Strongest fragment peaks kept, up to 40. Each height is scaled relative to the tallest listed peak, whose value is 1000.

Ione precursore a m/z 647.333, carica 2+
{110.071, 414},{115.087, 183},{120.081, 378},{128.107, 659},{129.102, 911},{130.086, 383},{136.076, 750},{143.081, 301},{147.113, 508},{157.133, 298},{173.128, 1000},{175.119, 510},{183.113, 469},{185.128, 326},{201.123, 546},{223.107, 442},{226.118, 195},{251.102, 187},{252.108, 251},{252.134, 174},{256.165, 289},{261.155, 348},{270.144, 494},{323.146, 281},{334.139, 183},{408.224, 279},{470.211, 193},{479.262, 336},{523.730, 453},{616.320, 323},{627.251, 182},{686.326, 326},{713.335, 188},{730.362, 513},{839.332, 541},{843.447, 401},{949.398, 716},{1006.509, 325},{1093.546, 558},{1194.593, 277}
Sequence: VTSYINHAFNK [confident]
Modifications: none
Formula: C59H88N16O17
Calculated monoisotopic mass: 1292.6513 Da
Explained intensity: 67%
Bond coverage: 10 of 10
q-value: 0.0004
Neutral mass: 1292.651 Da
Assignments: 147.11 = y1 | 261.16 = y2 | 408.22 = y3 | 479.26 = y4 | 616.32 = y5 | 730.36 = y6 | 843.45 = y7 | 1006.51 = y8 | 1093.55 = y9 | 1194.59 = y10 | 201.12 = b2 | 129.10 = y1-H2O | 130.09 = y1-NH3 | 713.34 = y6-NH3 | 183.11 = b2-H2O | 270.14 = b3-H2O | 173.13 = a2 | 223.11 = int SY-CO | 251.10 = int SY | 252.11 = int NH | 323.15 = int NHA | 470.21 = int NHAF | 110.07 = H immonium | 120.08 = F immonium | 136.08 = Y immonium

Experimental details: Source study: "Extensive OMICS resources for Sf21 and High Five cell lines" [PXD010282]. Species listed for the study: Spodoptera frugiperda and Trichoplusia ni. Experimental condition: strain: Sf21; material: cells; extract: tryptic peptides, high pH reversed-phase prefractionated; method: MaxQuant Andromeda peak list, HCD FTMS. Protein digestion was performed with trypsin. Fragments with a clear isotope pattern were recalculated as singly charged ions.